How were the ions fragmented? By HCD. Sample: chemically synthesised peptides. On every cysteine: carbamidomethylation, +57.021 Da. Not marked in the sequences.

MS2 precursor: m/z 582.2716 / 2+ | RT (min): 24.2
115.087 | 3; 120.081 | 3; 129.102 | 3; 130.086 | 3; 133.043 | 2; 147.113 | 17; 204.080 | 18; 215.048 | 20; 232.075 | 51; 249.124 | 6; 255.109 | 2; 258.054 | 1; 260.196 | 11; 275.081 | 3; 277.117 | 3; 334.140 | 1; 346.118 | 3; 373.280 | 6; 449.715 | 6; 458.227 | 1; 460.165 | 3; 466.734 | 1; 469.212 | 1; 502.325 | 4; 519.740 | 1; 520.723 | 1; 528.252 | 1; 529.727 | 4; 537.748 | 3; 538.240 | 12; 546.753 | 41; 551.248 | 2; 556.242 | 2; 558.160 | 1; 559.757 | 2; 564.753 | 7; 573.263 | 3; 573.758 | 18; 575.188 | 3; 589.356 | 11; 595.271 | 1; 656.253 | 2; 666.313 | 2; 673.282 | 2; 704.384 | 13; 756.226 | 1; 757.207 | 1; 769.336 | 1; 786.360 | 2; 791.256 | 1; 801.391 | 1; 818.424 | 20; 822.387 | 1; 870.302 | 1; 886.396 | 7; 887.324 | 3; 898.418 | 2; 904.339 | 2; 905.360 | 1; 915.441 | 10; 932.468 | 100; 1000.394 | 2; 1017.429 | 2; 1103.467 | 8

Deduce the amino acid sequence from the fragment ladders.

Precursor m/z = 582.2716, charge = 2+, neutral mass = 1162.529 Da.

y series, C-terminal residue first, counted from water plus a proton (19.018):
y1 147.113: +128.095 = K
y2 260.196: +113.083 = L/I
y3 373.280: +113.084 = L/I
y4 502.325: +129.045 = E
y5 589.356: +87.031 = S
y6 704.384: +115.028 = D
y7 818.424: +114.040 = N
y8 932.468: +114.044 = N
Delta mass, final y ion to intact peptide (MH+): 231.07 = possibly A + C(+57.02) (order not shown)

Start at 1.007 (a proton) and follow the b series from the N-terminus:
b2 232.075: +231.068 = possibly A + C(+57.02) (order not shown)
b3 346.118: +114.043 = N
b4 460.165: +114.047 = N
b5 575.188: +115.023 = D
b7 791.256: +216.068 = possibly D + T, or E + S (order not shown)
b8 904.339: +113.083 = L/I
b9 1017.429: +113.090 = L/I
From: last b ion; to: whole peptide (MH+ - H2O); difference: 128.10 = K

What the steps support is <231.068>NNDSELLK; they leave the rest open. Read L as L or I.

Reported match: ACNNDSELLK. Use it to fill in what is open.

AC(+57.02) accounts for the 231.068 gap (calc. 231.068).
Calculated mass 1162.529 Da; observed 1162.529 Da.

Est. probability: 0.99
Peak identities:
| m/z | ion |
|---|---|
| 932.47 | y8 |
| 232.08 | b2 |
| 546.75 | y9(2+) |
| 818.42 | y7 |
| 204.08 | a2 |
| 573.76 | parent-NH3(2+) |
| 147.11 | y1 |
| 704.38 | y6 |
| 538.24 | y9-NH3(2+) |
| 260.20 | y2 |
| 589.36 | y5 |
| 915.44 | y8-NH3 |
| 373.28 | y3 |
| 502.33 | y4 |
| 129.10 | y1-H2O |
| 537.75 | y9-H2O(2+) |
| 575.19 | b5 |
| 573.26 | parent-H2O(2+) |
| 346.12 | b3 |
| 887.32 | b8-NH3 |
| 460.17 | b4 |
| 130.09 | y1-NH3 |
| 275.08 | int CN |
| 1017.43 | b9 |
| 904.34 | b8 |
| 1000.39 | b9-NH3 |
| 133.04 | Imm-C(cam) |
| 466.73 | y8(2+) |
| 458.23 | y8-NH3(2+) |
| 791.26 | b7 |
| 558.16 | b5-NH3 |
| 801.39 | y7-NH3 |